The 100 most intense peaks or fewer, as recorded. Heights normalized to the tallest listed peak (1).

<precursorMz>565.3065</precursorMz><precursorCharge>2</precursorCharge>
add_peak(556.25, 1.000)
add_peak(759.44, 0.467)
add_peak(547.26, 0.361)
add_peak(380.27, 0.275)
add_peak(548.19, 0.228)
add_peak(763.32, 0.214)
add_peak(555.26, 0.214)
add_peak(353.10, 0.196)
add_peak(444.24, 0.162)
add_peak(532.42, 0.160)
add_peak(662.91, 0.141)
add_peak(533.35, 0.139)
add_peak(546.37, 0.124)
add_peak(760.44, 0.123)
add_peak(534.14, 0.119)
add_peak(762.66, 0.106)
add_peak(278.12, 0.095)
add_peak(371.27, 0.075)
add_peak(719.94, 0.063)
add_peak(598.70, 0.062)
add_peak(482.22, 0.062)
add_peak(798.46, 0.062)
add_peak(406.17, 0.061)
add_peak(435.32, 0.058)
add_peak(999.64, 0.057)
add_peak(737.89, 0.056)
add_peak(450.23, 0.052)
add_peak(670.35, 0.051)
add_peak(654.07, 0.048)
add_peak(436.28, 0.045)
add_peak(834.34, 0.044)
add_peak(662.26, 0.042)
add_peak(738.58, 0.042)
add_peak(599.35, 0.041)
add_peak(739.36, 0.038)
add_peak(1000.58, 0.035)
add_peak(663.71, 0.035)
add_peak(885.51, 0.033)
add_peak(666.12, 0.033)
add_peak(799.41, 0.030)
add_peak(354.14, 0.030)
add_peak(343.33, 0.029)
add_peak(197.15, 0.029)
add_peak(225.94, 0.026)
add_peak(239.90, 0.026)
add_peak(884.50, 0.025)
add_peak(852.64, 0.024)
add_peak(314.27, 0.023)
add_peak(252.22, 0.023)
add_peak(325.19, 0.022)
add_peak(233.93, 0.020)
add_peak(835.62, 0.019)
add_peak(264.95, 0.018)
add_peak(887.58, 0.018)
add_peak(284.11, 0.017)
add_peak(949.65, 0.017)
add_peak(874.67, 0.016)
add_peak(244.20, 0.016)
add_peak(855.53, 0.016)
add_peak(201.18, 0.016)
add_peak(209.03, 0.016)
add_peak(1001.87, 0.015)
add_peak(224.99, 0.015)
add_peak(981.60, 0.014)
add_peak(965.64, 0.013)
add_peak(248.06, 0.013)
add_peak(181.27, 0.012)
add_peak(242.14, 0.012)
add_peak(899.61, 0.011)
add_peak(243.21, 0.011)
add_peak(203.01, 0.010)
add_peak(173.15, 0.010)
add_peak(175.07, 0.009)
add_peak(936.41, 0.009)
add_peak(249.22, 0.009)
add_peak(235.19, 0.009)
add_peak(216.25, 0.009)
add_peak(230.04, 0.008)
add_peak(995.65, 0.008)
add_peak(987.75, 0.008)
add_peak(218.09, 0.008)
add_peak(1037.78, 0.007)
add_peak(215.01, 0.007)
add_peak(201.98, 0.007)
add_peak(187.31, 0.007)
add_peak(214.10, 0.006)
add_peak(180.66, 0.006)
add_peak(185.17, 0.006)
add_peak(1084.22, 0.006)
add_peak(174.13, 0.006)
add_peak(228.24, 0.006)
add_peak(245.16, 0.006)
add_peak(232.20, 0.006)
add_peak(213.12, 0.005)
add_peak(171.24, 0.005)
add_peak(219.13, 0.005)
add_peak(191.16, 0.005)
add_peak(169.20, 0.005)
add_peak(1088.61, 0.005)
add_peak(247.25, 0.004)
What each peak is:
278.12,y_2
343.33,a_3
353.10,b_3-H2O
371.27,b_3
380.27,y_6++
406.17,y_3
444.24,y_7++
450.23,b_4-H2O
556.25,parent-H2O++
662.26,y_5
759.44,y_6
760.44,y_6 iso1
834.34,b_7-H2O
Proposed peptide: ELQPQQQPR(+6.02) (prob. 0.99)
Elemental formula: C41[13C]6H78N16O16
Intensity explained: 44%
Cleavages seen: 5 of 8
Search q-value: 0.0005
Taxon: Homo sapiens
Precursor neutral mass: 1128.598 Da
Residues whose order the peaks leave open: E1-L2, P8-R9

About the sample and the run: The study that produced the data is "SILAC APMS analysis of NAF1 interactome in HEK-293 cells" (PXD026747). Source organism: Homo sapiens. Conditions of this sample: strain: Flp-In T-REx 293; material: cells; time: 3 h induction. The digest was prepared with trypsin. MS instrument: LTQ Orbitrap Elite. MS2 resolution: low (0.5 m/z tolerance).